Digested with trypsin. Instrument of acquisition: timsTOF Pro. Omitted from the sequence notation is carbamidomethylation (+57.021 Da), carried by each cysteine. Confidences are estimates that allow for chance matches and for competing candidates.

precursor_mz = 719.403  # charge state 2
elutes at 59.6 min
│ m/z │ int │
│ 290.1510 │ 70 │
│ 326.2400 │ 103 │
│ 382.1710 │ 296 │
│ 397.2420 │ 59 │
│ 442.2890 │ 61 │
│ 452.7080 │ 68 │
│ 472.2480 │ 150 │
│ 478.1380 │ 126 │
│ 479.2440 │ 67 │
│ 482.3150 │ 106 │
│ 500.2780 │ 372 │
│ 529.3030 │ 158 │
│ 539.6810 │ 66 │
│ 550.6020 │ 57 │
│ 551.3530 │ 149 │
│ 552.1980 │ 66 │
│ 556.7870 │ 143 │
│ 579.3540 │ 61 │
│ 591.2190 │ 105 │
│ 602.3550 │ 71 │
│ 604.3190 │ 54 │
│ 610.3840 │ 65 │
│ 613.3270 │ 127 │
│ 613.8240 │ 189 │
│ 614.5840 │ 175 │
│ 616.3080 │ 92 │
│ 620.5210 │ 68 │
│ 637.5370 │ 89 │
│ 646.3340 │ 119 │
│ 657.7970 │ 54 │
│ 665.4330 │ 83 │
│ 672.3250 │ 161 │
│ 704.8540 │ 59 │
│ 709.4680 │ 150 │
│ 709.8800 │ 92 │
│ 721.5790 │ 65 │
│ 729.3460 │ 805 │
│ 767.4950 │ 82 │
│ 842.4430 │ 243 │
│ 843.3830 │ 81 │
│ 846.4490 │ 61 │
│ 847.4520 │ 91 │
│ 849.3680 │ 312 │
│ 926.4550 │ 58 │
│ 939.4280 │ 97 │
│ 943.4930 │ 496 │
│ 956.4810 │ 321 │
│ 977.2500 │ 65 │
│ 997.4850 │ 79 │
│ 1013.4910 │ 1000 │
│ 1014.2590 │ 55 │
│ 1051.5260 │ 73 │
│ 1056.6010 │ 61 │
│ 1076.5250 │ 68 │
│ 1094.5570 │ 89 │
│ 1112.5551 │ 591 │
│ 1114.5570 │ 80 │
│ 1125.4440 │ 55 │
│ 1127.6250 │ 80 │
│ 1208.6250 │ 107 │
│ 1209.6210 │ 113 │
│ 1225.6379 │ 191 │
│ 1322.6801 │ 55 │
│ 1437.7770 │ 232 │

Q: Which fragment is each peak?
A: 1013.4910 -> y10, 729.3460 -> y7, 1112.5551 -> y11, 500.2780 -> y4, 956.4810 -> y9, 842.4430 -> y8, 1225.6379 -> y12, 613.8240 -> y12²⁺ isotope, 672.3250 -> y6, 709.4680 -> b7, 556.7870 -> y11²⁺, 613.3270 -> y12²⁺, 1209.6210 -> y12-NH3 isotope, 1208.6250 -> y12-NH3, 326.2400 -> b3, 939.4280 -> y9-NH3, 1094.5570 -> y11-H2O, 579.3540 -> b6-NH3, 604.3190 -> y12-H2O²⁺

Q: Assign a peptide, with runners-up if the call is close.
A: VILVGNLGGDPEVR [confident]

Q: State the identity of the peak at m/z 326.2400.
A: Peak m/z 326.2400 -> b3: the first 3 residues (VIL), charge 1+.

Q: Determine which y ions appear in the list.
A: y4, y6, y7, y8, y9, y10, y11 and y12.

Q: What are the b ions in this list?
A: b3 and b7.

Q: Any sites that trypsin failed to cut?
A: No missed cleavages.